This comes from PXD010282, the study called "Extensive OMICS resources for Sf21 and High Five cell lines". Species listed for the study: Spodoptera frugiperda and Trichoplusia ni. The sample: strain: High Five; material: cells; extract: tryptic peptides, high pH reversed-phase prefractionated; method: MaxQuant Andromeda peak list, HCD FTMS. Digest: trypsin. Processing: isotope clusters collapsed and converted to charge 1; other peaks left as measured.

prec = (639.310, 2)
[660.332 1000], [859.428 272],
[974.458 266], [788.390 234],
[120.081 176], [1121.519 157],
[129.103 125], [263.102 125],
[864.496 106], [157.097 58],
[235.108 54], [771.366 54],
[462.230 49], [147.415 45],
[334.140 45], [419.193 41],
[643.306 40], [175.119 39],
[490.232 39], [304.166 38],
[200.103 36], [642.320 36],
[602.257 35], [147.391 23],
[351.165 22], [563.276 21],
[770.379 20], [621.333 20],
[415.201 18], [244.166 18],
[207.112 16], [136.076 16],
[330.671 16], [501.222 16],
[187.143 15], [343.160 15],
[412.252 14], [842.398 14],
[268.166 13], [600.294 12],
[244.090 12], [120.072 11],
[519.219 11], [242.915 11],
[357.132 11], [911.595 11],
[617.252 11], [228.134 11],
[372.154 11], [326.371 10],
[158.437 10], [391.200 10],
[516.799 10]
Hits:
  GVFDAQPTASER [0.99]
Chemical formula: C54H84N16O20
Backbone bonds with an ion: 9 of 11
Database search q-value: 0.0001
Protein: Uncharacterized protein LOC113495265 isoform X1 (LOC113495265, A0A7E5VN16)
Neutral mass: 1276.605 Da
Residues whose order the peaks leave open: G1-V2, A9-S10
Annotation: 120.081 is immonium F; 129.103 is a2; 157.097 is b2; 175.119 is y1; 200.103 is internal-AQ; 235.108 is internal-FD-CO; 263.102 is internal-FD; 304.166 is b3; 330.671 is y6++; 334.140 is internal-FDA; 391.200 is a4; 419.193 is b4; 462.230 is y4; 490.232 is b5; 563.276 is y5; 642.320 is y6-H2O; 643.306 is y6-NH3; 660.332 is y6; 770.379 is y7-H2O; 771.366 is y7-NH3; 788.390 is y7; 842.398 is y8-NH3; 859.428 is y8; 974.458 is b10; 1121.519 is y10